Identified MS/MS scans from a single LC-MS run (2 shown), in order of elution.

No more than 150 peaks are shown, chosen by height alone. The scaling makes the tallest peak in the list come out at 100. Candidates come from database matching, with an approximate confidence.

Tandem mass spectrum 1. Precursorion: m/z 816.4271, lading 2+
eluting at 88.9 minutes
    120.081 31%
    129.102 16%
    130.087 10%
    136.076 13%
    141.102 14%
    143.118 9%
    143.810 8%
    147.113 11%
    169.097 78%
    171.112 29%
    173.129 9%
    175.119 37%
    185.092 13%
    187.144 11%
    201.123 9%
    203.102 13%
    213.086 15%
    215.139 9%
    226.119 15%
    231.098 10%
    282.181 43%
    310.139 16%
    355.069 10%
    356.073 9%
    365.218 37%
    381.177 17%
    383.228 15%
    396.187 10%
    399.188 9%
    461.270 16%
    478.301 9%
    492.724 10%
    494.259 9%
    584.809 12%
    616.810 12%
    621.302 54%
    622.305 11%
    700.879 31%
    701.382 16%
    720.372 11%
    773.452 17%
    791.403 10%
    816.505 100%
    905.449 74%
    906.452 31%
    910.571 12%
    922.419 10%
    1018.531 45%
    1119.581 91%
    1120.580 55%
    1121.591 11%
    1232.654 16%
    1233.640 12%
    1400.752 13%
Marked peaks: 1119.581 = y11+ | 169.097 = internal-PA | 905.449 = y9+ | 1120.580 = y11+ isotope | 621.302 = y6+ | 1018.531 = y10+ | 282.181 = internal-PAL | 906.452 = y9+ isotope | 700.879 = y14++ | 171.112 = internal-AV | 381.177 = b4-H2O+ | 461.270 = y5+ | 1232.654 = y12+ | 310.139 = b3-H2O+ | 701.382 = y14++ isotope | 129.102 = y1-H2O+ | 213.086 = b2-H2O+ | 383.228 = internal-TPAL | 141.102 = internal-PA-CO | 1400.752 = y14+ | 203.102 = a2+ | 187.144 = internal-LT-CO | 147.113 = y1+ | 622.305 = y6+ isotope | 1121.591 = y11+ 2nd isotope | 720.372 = y7+ | 231.098 = b2+ | 791.403 = y8+ | 130.087 = y1-NH3+ | 399.188 = b4+ | 494.259 = b5-H2O+ | 143.118 = internal-AV-CO | 215.139 = internal-LT
Match: ETPALTINAVC[+57.0215]GSGLK with an M+1 precursor, probability 99%
Chemical formula: C69H119N19O24S
Order taken from the database: E1-T2, P3-A4, G12-L15

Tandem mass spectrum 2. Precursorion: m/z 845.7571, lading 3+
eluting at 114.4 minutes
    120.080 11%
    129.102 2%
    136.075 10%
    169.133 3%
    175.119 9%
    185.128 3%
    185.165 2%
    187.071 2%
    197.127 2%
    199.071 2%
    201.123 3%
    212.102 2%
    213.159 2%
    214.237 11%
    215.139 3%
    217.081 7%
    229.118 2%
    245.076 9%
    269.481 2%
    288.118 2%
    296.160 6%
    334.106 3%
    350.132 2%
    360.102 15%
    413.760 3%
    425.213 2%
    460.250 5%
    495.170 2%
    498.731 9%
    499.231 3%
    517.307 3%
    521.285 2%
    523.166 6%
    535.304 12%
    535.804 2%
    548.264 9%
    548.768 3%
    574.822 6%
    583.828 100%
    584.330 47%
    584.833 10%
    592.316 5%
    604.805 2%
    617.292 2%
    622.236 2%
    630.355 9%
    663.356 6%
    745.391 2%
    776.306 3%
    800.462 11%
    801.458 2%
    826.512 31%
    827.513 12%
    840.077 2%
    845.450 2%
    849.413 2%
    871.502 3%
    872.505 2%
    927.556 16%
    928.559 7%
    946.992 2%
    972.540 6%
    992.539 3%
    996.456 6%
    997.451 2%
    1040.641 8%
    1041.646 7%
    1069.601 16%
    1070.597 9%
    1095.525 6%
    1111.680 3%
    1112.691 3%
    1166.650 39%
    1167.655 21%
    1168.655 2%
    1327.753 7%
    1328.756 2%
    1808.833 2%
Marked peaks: 583.828 = y12++ | 584.330 = y12++ isotope | 1166.650 = y12+ | 1167.655 = y12+ isotope | 1069.601 = y11+ | 360.102 = b3+ | 535.304 = y11++ | 800.462 = y8+ | 584.833 = y12++ 2nd isotope | 136.075 = imm Y | 175.119 = y1+ | 630.355 = y6+ | 1070.597 = y11+ isotope | 245.076 = b2+ | 217.081 = a2+ | 523.166 = b4+ | 972.540 = y10+ | 296.160 = internal-PPT | 574.822 = y12-H2O++ | 460.250 = y4+ | 871.502 = y9+ | 776.306 = b7-H2O+ | 201.123 = internal-VT | 185.128 = internal-AL | 622.236 = b5+ | 1168.655 = y12+ 2nd isotope | 872.505 = y9+ isotope | 535.804 = y11++ isotope | 840.077 = prec-NH3+++ | 350.132 = internal-EYG | 495.170 = a4+ | 229.118 = internal-ID
Match: DEDYVTALEYGLPPTAGLGIGIDR, probability 99%
Chemical formula: C113H175N27O39
Order taken from the database: D1-E2, T6-L12, G17-L18, G19-I20, G21-D23

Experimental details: Peptides were produced with trypsin as the protease. Run on Q Exactive HF.